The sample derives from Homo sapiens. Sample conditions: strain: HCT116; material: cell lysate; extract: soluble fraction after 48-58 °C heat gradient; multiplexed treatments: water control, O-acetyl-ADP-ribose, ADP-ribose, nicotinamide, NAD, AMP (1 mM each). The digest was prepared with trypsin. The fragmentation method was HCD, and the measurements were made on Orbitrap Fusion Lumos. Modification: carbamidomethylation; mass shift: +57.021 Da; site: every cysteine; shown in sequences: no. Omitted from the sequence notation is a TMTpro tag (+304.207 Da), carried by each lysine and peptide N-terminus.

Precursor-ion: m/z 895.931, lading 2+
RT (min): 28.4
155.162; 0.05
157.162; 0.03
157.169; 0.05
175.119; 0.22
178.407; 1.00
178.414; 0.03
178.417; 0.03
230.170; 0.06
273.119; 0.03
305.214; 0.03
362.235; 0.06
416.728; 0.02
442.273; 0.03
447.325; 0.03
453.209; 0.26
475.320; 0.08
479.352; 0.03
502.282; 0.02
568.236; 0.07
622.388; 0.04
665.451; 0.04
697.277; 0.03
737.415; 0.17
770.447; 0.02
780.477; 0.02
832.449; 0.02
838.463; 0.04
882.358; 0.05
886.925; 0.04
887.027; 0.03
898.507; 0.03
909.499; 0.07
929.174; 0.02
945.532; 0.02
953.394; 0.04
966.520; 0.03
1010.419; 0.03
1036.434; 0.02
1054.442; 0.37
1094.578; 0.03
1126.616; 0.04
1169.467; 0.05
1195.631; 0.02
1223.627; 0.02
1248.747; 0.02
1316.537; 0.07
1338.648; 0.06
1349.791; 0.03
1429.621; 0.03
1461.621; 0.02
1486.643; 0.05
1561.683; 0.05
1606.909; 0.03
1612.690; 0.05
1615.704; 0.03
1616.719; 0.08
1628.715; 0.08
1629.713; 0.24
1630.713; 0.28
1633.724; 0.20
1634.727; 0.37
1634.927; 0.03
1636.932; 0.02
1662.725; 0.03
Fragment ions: 175.119 -> y1, 453.209 -> y3, 568.236 -> y4, 697.277 -> y5, 882.358 -> y7, 953.394 -> y8, 1054.442 -> y9, 1169.467 -> y10, 1316.537 -> y11, 1429.621 -> y12, 362.235 -> b1, 475.320 -> b2, 622.388 -> b3, 737.415 -> b4, 838.463 -> b5, 909.499 -> b6, 966.520 -> b7, 1094.578 -> b8, 1223.627 -> b9, 1338.648 -> b10, 273.119 -> y2-NH3, 1036.434 -> y9-H2O, 447.325 -> a2, 1195.631 -> a9, 886.925 -> precursor-H2O^2, 305.214 -> intact tag
Best match: GLFDTAGQEDYDR [confident]
Molecular formula: C71[13C]7H116N18[15N]2O28 | Monoisotopic mass: 1789.8443 Da | Bonds covered: 11 of 12 | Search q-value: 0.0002 | Protein: Cell division control protein 42 homolog (CDC42, P60953) | Position in protein: 54-66 | Protein's organism: Homo sapiens | Observed mass: 1789.847 Da | Cleavage: one end was not made by the enzyme